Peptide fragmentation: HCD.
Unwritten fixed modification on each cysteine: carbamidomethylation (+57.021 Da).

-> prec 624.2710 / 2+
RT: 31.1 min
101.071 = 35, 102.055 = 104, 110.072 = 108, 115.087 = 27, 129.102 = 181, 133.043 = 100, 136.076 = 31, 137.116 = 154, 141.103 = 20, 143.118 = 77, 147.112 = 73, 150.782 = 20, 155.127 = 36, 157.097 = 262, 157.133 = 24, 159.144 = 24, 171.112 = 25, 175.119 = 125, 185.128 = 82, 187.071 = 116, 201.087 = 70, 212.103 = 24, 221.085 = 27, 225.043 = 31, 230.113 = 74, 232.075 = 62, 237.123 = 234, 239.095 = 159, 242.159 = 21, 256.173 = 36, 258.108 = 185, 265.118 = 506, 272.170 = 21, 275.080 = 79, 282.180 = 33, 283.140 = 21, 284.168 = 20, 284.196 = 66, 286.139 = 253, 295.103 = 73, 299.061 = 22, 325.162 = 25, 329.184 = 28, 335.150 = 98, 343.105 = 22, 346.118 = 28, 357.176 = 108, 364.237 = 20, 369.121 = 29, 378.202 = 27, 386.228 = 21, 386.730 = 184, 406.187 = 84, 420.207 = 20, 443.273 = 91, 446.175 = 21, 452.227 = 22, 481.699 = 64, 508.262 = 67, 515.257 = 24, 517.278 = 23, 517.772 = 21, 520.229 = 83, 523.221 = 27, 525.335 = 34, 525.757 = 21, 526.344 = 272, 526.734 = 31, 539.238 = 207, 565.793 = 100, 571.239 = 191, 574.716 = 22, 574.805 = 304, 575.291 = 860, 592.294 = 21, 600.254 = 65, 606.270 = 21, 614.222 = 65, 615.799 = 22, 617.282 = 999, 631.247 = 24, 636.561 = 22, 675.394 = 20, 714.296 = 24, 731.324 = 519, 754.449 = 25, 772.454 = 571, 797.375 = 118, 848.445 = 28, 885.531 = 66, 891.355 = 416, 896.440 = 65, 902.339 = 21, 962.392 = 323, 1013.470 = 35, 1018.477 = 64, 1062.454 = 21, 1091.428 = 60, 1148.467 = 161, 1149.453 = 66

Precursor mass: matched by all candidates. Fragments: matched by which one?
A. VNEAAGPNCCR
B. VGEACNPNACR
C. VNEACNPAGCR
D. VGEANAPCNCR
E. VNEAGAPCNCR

Chosen: B (VGEACNPNACR). Matched b and y ions stand at 3 for A, 14 for B, 3 for C, 11 for D and 3 for E.

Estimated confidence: fairly confident, 90%
Peak assignments:
mz,ion
175.119,y(1)+
335.150,y(2)+
406.187,y(3)+
520.229,y(4)+
617.282,y(5)+
731.324,y(6)+
891.355,y(7)+
962.392,y(8)+
481.699,y(8)++
1091.428,y(9)+
157.097,b(2)+
286.139,b(3)+
357.176,b(4)+
631.247,b(6)+
600.254,y(5)-NH3+
714.296,y(6)-NH3+
614.222,b(6)-NH3+
129.102,a(2)+
329.184,a(4)+
258.108,internal-GEA
283.140,internal-PNA
346.118,internal-ACN
102.055,E immonium
133.043,C(cam) immonium